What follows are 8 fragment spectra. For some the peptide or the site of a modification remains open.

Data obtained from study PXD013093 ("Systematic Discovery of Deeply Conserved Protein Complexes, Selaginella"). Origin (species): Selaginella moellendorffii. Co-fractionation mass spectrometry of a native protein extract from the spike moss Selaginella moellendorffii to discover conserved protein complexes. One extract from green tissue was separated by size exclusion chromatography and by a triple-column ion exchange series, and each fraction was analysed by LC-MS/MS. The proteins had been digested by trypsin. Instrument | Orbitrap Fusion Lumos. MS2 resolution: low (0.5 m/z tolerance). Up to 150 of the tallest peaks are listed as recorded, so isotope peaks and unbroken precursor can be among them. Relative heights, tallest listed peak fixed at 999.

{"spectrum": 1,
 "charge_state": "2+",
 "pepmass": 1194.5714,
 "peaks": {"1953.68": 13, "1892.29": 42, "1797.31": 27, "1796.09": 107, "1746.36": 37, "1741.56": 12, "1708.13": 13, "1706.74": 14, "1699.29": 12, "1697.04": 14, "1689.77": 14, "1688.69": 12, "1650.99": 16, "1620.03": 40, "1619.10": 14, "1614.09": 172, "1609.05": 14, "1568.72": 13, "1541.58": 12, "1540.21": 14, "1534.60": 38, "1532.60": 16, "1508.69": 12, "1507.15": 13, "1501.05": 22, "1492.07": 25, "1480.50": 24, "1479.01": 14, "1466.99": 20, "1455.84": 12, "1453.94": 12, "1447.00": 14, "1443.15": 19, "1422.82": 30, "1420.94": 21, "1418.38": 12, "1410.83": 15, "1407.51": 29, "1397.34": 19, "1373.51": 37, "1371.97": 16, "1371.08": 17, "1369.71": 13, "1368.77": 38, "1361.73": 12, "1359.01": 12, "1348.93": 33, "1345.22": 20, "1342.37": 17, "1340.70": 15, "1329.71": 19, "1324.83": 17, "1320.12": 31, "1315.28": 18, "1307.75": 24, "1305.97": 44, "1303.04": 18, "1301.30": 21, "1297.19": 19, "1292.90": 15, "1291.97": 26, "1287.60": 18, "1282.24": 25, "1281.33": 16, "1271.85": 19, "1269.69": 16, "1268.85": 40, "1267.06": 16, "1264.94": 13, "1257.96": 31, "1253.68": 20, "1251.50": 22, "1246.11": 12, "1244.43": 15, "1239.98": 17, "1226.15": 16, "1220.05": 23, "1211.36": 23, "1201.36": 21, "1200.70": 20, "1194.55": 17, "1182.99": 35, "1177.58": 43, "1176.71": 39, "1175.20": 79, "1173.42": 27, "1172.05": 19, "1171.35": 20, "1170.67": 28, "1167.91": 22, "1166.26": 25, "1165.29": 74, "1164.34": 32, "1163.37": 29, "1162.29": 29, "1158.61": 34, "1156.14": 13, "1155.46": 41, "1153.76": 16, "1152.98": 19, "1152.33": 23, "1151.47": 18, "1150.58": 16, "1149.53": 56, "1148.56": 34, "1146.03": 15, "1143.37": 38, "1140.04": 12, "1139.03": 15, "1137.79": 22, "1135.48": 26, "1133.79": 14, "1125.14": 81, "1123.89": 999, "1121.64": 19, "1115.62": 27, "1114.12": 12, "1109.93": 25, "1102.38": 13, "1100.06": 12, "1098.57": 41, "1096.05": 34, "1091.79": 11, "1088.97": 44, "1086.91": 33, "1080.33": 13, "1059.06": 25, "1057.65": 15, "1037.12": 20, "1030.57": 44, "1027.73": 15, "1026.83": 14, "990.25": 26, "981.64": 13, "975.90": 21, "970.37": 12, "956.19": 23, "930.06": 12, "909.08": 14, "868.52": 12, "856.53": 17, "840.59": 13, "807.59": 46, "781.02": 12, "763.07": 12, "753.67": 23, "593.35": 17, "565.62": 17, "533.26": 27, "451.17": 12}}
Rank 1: unidentified
Neutral mass: 2387.128 Da

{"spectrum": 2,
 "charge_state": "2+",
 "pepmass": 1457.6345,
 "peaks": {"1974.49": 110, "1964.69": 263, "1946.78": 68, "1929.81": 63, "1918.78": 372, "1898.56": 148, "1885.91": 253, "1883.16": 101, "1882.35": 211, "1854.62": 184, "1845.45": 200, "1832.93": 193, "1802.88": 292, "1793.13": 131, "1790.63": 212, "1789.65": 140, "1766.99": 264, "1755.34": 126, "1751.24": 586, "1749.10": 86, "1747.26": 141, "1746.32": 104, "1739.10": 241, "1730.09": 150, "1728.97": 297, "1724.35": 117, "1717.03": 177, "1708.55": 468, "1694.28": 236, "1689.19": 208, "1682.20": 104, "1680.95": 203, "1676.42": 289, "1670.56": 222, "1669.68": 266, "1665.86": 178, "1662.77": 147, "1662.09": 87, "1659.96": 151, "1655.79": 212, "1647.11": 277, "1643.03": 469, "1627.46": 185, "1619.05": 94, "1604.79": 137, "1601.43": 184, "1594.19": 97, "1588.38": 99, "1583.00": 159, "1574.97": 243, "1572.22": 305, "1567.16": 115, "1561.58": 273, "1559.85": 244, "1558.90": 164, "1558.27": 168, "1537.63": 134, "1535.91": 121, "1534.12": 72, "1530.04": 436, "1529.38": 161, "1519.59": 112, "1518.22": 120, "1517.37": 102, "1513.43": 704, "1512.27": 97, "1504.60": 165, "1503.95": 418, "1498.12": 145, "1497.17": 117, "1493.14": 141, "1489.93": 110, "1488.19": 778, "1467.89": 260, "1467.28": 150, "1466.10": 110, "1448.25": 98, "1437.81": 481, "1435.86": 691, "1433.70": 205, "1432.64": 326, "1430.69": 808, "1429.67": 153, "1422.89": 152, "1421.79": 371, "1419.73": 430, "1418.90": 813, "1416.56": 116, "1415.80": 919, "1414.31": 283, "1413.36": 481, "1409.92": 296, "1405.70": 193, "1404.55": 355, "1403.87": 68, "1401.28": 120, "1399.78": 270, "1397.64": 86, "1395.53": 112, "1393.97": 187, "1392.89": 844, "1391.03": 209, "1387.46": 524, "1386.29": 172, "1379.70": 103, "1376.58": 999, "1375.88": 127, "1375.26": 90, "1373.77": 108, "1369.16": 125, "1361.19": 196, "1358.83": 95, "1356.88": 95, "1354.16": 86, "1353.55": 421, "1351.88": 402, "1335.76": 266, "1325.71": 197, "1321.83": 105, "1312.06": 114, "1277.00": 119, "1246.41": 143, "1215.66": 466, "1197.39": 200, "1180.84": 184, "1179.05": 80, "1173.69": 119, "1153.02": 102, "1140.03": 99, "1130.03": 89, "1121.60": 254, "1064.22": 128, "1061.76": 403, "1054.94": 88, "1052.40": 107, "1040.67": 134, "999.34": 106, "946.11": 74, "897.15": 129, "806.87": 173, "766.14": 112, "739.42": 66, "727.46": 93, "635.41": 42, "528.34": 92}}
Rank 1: unknown
Neutral mass: 2913.254 Da

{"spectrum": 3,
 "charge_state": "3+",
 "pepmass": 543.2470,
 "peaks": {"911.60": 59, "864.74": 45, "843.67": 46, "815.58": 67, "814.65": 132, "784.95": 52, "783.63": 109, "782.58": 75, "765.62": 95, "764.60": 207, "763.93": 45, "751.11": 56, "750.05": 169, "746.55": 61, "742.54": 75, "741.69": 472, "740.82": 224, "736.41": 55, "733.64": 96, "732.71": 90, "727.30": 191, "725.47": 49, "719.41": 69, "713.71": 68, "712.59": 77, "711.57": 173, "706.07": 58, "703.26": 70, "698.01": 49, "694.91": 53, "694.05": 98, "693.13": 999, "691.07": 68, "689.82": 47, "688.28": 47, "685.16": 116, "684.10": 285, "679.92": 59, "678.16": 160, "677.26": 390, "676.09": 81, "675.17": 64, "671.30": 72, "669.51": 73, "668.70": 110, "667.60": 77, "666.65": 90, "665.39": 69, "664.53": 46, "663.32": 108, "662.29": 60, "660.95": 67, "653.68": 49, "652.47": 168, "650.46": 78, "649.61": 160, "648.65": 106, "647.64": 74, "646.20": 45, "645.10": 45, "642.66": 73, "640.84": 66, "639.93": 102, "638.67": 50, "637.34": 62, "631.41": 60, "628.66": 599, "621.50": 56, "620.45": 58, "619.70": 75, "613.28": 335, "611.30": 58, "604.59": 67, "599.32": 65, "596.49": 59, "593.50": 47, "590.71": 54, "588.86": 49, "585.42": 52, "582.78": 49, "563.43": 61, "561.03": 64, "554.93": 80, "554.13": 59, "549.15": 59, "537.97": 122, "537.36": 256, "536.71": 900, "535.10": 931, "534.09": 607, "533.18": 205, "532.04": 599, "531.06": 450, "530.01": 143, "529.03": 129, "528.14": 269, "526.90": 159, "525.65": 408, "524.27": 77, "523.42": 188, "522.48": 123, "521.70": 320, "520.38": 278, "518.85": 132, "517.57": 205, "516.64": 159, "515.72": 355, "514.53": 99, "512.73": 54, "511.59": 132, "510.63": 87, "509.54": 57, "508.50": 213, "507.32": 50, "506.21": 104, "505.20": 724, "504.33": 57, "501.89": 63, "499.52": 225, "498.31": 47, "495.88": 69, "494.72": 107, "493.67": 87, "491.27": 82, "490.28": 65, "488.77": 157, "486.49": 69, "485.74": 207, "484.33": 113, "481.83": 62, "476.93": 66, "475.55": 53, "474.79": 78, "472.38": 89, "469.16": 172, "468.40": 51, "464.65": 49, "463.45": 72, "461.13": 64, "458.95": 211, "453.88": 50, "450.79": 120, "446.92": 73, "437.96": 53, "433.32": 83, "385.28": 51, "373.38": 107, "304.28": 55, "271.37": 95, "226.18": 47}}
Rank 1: DKEFSEKDEGGMGAK
Reliability: 0.70
Also possible: n/a
Neutral mass: 1626.719 Da
Annotation:
b3: 373.38
y14+++: 505.20
y10++: 511.59
y6 or b4: 520.38
y12++: 628.66
b12++: 677.26
y13++: 693.13
b6: 736.41
b14++: 741.69

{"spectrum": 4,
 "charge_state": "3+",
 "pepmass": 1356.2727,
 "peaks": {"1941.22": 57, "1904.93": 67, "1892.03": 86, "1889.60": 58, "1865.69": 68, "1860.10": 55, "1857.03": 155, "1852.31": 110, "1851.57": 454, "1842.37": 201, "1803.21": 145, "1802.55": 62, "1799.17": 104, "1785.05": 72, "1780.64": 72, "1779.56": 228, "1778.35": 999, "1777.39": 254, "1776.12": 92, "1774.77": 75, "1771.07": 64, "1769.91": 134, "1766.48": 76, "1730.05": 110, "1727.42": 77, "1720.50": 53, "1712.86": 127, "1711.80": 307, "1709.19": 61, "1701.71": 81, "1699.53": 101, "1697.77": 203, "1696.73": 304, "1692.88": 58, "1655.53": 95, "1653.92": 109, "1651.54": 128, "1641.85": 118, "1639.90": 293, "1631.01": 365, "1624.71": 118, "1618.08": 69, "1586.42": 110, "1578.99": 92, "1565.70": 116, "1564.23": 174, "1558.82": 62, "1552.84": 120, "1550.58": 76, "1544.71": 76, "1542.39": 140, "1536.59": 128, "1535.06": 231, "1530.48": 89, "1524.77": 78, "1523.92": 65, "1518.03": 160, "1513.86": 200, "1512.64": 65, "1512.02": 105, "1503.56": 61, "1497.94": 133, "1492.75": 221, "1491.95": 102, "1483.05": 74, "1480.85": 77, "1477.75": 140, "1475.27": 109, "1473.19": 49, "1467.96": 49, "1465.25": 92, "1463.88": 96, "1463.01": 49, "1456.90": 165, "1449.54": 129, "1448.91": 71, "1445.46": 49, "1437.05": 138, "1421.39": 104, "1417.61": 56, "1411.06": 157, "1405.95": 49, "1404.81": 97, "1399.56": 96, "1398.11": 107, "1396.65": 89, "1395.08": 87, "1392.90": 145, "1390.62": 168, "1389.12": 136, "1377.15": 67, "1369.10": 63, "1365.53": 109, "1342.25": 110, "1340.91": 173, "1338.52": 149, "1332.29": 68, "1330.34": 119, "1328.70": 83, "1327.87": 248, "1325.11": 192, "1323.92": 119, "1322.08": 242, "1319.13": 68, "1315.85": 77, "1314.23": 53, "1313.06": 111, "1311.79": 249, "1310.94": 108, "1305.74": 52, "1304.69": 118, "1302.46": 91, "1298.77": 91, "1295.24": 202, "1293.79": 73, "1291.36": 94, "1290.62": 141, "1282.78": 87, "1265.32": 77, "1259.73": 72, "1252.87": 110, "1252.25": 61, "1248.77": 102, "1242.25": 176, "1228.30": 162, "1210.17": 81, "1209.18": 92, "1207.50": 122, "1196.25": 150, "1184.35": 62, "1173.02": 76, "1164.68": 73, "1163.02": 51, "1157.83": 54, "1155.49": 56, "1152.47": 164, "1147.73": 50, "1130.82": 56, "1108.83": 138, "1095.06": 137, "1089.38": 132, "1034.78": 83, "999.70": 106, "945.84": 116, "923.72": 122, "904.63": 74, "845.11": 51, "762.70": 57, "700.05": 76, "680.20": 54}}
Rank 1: not identified
Neutral mass: 4065.796 Da

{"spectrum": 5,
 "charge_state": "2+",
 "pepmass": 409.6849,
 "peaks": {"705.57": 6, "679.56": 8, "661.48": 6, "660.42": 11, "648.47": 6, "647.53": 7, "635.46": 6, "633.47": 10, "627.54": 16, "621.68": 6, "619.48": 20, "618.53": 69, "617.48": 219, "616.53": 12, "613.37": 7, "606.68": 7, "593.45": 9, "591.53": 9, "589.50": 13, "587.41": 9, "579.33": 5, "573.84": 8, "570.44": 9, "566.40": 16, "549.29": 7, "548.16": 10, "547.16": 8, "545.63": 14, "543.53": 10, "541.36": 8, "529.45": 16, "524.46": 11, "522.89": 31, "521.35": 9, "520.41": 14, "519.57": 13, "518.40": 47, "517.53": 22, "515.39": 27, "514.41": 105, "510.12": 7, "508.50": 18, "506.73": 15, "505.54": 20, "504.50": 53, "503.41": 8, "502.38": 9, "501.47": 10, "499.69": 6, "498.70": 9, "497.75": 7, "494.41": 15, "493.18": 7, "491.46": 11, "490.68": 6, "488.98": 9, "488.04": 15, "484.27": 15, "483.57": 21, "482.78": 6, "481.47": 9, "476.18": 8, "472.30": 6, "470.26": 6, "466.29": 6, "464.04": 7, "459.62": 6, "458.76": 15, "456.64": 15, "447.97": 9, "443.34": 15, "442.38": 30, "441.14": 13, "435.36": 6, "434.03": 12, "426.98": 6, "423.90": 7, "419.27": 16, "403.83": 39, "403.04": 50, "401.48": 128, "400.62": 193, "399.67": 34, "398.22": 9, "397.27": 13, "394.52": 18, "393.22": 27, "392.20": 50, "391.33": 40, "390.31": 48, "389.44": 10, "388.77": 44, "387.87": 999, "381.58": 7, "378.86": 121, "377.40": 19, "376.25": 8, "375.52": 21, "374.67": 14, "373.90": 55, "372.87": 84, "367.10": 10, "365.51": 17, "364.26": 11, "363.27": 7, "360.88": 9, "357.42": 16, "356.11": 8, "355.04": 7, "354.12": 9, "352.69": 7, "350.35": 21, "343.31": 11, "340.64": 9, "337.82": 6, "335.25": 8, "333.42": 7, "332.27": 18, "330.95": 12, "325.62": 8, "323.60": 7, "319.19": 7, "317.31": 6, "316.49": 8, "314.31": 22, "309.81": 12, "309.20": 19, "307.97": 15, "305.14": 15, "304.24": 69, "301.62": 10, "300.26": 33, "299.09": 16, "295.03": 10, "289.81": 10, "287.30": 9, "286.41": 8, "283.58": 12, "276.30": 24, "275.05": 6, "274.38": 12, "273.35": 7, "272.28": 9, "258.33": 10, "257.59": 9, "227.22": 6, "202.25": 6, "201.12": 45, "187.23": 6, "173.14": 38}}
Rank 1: unassigned
Neutral mass: 817.355 Da

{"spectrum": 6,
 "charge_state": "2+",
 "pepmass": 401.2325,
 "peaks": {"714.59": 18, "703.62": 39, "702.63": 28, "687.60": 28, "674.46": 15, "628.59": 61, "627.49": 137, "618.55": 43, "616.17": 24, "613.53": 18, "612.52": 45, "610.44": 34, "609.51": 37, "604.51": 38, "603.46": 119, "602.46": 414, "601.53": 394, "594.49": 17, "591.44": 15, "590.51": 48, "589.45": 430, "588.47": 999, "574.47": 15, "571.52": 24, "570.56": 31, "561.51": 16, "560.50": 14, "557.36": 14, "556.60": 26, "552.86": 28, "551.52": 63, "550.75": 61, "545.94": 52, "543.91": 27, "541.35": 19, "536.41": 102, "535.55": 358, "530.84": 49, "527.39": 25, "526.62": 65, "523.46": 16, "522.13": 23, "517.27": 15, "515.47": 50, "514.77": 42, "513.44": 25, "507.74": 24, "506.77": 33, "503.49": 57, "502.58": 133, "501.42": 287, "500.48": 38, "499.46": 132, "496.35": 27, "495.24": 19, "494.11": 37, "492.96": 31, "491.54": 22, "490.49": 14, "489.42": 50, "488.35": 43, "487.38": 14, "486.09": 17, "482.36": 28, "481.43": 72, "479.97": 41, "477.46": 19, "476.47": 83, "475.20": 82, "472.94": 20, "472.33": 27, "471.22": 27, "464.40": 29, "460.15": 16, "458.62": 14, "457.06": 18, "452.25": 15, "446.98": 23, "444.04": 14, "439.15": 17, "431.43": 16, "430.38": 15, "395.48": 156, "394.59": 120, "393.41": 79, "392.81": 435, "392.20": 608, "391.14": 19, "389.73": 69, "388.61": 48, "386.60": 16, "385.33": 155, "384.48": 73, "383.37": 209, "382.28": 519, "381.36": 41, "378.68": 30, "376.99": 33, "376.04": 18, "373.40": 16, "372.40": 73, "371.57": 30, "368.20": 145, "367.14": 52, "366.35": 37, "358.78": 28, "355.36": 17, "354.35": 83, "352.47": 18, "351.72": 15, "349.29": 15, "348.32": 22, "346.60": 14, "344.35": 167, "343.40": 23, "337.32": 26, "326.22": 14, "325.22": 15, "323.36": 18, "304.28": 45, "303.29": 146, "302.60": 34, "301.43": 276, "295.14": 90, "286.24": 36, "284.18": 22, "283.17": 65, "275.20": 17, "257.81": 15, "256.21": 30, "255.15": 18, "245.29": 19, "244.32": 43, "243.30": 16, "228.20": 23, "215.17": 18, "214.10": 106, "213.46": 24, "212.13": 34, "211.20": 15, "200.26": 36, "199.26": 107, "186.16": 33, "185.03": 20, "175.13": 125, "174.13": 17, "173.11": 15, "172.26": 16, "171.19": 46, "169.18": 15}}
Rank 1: VVGENKR
Reliability: 0.50
Also possible: n/a
Neutral mass: 800.450 Da
Annotation:
y1: 175.13
b2: 199.26
b3: 256.21
y2: 303.29
b4: 385.33
prec-H2O++: 392.20
b5: 499.46
b5 isotope: 500.48
y5: 603.46
y5 isotope: 604.51
b6: 627.49
b6 isotope: 628.59

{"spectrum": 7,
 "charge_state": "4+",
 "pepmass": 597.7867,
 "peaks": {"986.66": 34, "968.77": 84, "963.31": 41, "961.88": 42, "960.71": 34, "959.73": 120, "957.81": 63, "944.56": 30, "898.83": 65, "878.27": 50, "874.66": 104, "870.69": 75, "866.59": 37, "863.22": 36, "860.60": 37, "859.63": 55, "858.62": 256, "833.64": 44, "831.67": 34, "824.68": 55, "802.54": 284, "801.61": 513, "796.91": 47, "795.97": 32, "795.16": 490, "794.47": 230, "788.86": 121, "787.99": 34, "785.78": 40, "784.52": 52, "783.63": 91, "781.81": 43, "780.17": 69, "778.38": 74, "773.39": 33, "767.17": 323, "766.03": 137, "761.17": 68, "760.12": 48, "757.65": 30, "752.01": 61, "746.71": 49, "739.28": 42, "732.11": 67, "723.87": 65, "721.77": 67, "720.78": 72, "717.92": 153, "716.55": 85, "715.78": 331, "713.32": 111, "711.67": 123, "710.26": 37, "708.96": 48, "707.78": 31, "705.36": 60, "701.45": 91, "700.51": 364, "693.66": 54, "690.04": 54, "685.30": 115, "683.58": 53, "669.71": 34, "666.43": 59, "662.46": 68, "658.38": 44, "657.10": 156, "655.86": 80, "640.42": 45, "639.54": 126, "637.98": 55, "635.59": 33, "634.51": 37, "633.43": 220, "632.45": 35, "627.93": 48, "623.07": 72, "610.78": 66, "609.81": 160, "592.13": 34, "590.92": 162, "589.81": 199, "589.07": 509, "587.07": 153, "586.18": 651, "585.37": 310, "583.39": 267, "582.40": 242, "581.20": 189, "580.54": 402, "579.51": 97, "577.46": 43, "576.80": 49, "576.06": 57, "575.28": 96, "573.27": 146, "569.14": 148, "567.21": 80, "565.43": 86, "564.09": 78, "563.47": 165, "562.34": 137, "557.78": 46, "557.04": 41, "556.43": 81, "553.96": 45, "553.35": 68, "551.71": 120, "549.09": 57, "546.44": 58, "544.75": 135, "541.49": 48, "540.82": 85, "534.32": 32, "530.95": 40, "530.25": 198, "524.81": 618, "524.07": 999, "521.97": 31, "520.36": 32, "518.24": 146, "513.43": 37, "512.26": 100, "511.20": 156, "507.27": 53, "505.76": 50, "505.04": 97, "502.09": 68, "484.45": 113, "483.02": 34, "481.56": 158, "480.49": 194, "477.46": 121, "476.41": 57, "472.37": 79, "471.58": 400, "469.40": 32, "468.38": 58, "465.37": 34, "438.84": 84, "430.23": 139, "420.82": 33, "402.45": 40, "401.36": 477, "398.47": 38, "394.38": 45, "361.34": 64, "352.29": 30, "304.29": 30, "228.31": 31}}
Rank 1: RRPANSSNESSGSVTGPAASNADR
Reliability: 0.50
Also possible: n/a
Neutral mass: 2387.118 Da
Annotation:
y3: 361.34
y8++: 401.36
y10++: 480.49
b16+++ or y11++: 530.25
y5: 562.34
b18+++: 586.18
y6: 633.43
y6 isotope: 634.51
b22+++: 700.51
b14++: 715.78
b15++: 766.03
b16++: 794.47
y8: 801.61
y8 isotope: 802.54
y9: 858.62
y9 isotope: 859.63
y10: 959.73
y10 isotope: 960.71

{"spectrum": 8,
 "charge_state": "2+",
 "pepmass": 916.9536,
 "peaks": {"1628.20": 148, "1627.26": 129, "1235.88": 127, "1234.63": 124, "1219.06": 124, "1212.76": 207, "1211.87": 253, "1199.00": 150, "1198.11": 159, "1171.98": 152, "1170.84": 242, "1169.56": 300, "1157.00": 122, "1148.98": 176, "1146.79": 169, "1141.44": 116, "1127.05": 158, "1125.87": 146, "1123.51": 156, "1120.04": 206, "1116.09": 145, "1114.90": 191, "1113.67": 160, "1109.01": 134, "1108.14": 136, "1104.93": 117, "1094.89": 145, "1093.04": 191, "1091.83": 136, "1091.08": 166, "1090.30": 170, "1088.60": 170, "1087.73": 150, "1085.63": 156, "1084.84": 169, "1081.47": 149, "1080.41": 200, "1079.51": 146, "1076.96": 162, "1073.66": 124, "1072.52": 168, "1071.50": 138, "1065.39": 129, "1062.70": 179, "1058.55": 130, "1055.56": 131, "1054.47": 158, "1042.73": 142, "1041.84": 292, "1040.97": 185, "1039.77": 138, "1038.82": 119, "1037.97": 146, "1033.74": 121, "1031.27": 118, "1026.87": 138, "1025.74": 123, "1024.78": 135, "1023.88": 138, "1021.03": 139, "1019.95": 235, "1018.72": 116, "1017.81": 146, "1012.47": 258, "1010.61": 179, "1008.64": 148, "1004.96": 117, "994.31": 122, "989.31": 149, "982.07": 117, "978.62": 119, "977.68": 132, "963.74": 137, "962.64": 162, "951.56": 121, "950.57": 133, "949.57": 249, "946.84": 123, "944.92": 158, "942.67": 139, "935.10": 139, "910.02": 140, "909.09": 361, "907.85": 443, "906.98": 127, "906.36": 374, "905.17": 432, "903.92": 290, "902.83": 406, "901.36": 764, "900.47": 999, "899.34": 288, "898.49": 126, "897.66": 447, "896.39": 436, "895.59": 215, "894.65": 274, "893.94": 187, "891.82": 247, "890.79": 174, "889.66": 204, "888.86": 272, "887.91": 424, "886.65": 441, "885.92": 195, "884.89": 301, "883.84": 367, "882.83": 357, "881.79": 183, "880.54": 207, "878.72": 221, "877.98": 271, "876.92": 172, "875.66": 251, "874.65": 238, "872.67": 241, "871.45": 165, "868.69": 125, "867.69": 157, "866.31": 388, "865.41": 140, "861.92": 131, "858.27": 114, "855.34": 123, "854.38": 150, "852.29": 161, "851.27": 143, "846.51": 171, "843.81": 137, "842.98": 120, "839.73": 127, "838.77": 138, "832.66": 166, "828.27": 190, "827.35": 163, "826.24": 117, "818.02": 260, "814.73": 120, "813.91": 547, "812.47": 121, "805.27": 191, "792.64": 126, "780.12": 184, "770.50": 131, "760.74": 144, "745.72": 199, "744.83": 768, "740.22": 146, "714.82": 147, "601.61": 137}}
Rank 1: no confident match
Neutral mass: 1831.893 Da